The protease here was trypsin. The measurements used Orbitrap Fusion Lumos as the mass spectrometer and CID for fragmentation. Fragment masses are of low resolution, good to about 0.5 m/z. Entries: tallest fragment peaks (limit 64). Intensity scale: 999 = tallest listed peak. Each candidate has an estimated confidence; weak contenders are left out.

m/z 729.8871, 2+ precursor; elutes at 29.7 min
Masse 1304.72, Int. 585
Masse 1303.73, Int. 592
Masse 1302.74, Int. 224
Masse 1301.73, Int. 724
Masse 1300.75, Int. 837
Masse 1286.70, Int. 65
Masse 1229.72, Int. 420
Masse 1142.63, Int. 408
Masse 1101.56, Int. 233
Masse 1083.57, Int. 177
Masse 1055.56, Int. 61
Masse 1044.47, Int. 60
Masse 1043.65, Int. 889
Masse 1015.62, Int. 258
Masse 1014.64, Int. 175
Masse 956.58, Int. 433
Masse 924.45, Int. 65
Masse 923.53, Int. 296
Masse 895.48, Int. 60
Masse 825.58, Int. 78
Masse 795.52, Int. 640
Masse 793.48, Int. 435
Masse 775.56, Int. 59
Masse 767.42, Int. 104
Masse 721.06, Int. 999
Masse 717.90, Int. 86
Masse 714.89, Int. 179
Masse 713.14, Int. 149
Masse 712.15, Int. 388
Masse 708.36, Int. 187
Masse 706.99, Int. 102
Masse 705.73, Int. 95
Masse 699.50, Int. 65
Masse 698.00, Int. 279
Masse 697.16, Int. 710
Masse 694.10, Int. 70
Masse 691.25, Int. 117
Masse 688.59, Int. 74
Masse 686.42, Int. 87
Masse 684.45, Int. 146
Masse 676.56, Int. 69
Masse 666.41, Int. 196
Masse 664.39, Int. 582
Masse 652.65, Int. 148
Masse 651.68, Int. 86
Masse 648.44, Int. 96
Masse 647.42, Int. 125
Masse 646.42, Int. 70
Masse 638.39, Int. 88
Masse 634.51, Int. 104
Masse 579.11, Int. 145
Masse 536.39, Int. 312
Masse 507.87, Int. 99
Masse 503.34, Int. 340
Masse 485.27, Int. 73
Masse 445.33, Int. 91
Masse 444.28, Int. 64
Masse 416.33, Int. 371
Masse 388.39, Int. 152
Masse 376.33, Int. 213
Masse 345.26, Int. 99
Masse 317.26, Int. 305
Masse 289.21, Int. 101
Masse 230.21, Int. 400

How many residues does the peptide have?
It contains 8 residues.

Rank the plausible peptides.
[+229.1629]-SVSYEQC[+57.0215]K[+229.1629] [0.99]

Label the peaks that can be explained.
a1 289.21, b1 317.26, y1 376.33, a2 or y4-H2O^2 388.39, b2 416.33, b3-H2O 485.27, b3 503.34, y2 536.39, a4 638.39, y3-H2O 646.42, y3-NH3 647.42, y3 664.39, b4 666.41, precursor-H2O^2 721.06, y4-H2O 775.56, y4 793.48, b5 795.52, a6 895.48, b6 923.53, b6 isotope 924.45, y5 956.58, y6 1043.65, y6 isotope 1044.47, a7 1055.56, b7 1083.57, y7 1142.63

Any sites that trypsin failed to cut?
No, none.